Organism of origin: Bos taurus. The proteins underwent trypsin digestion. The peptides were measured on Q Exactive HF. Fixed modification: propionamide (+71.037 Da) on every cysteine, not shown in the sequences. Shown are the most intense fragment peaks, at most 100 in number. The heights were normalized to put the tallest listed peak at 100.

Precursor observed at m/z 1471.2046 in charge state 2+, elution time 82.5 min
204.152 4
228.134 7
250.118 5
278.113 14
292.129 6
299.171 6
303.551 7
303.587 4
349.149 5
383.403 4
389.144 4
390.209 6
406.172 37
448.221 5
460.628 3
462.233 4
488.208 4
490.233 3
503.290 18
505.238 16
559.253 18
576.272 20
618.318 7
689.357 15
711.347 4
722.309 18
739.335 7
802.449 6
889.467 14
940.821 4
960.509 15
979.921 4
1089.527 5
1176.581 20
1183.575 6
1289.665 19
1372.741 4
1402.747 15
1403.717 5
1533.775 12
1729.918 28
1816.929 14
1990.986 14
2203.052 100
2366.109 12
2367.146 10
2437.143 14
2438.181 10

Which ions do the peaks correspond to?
{"390.209": "y3", "503.290": "y4", "618.318": "y5", "689.357": "y6", "802.449": "y7", "889.467": "y8", "960.509": "y9", "1176.581": "y11", "1289.665": "y12", "1402.747": "y13", "1533.775": "y14", "1729.918": "y16", "1816.929": "y17", "1990.986": "y18", "2203.052": "y20", "2366.109": "y21", "1183.575": "y21++", "2437.143": "y22", "278.113": "b2", "406.172": "b3", "505.238": "b4", "576.272": "b5", "739.335": "b6", "389.144": "b3-NH3", "488.208": "b4-NH3", "559.253": "b5-NH3", "722.309": "b6-NH3", "250.118": "a2", "711.347": "a6", "228.134": "int. QV", "292.129": "int. YQ", "299.171": "int. QVA", "462.233": "int. YQVA"}

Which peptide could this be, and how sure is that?
  NYQVAYPDCSPVMILSEASLADLNTR (0.99)